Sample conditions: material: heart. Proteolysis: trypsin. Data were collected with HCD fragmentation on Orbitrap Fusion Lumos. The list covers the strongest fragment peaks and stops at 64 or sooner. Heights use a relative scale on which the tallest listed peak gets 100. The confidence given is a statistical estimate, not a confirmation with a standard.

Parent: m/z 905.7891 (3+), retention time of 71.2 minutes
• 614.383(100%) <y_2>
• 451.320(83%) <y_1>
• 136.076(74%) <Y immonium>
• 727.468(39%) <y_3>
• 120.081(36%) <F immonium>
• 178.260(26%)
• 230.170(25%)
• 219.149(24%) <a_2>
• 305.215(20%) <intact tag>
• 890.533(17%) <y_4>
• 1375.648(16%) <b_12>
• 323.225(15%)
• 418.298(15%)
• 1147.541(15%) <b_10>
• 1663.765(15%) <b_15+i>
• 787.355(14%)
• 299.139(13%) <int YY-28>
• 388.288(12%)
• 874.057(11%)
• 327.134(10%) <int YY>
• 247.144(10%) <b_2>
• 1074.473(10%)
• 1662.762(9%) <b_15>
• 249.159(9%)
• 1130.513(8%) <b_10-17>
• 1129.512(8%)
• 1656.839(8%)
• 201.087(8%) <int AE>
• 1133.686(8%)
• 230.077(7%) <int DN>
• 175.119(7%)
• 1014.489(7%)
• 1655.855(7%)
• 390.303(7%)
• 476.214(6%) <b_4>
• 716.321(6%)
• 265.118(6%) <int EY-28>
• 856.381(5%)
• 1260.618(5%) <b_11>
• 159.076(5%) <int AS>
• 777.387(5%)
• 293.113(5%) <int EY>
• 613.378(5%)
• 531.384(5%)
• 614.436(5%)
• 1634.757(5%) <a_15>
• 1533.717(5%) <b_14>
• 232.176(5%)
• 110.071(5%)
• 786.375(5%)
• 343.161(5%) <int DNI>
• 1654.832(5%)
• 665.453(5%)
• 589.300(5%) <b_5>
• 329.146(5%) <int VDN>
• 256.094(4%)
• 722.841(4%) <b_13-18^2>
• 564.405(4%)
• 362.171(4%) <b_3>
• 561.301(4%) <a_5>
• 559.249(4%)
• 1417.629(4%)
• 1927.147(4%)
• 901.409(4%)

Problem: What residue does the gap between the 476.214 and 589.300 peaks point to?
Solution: The match is leucine or isoleucine (L/I): gap 113.086, residue mass 113.084.

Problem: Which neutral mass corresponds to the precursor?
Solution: In daltons, 2714.345, from (m/z − 1.00728) × 3.

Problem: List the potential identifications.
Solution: FVDNIASREDLDSAEYYLYK(tmtpro)
Match probability: 99%